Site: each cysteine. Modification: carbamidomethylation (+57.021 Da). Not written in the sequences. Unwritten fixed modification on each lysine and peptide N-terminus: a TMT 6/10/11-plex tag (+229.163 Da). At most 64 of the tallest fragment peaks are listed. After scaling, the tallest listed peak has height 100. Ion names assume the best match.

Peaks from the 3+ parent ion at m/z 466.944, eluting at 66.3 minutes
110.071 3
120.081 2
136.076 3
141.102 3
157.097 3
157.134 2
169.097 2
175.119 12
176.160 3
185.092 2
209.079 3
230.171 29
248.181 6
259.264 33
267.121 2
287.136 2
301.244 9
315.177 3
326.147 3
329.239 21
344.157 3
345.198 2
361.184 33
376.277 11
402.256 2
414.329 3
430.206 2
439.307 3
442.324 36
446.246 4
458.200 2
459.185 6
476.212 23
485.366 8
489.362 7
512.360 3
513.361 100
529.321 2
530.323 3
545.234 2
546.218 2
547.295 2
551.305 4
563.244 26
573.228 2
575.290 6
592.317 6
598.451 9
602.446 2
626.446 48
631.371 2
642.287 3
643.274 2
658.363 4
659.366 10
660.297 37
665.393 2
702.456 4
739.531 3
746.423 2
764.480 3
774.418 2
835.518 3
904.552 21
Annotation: 157.10 [internal PS-CO], 175.12 [y1+], 185.09 [internal PS], 230.17 [tag ion], 287.14 [y2-NH3+], 301.24 [a1+], 329.24 [b1+], 344.16 [y3-NH3+], 361.18 [y3+], 414.33 [a2+], 442.32 [b2+], 458.20 [y4-H2O+], 459.19 [y4-NH3+], 476.21 [y4+], 485.37 [a3+], 513.36 [b3+], 545.23 [y5-H2O+], 546.22 [y5-NH3+], 563.24 [y5+], 598.45 [a4+], 626.45 [b4+], 642.29 [y6-H2O+], 643.27 [y6-NH3+], 660.30 [y6+], 739.53 [b5+]
Suggested sequence: VLAIIPSN[Deamidated]GER
Match probability: 99%
Close rivals: none found
PTMs: deamidation on N8
Formula: C59[13C]4H108N15[15N]O19
Matched intensity: 70%
Protein match: Cysteine synthase (cysK, P37887)
Species: Bacillus subtilis
Neutral mass: 1397.810 Da
Order taken from the database: G9-E10

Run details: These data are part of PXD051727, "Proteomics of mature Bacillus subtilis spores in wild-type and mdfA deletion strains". Biological source: Bacillus subtilis PY79. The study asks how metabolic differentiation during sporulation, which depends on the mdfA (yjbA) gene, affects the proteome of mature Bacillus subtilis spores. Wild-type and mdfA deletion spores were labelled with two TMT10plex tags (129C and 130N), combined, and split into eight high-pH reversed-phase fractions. Experimental condition: strain: PY79; material: mature spores; extract: high pH reversed-phase peptide fraction; fraction: 4. Digestion: trypsin. For these measurements the instrument was Orbitrap Fusion.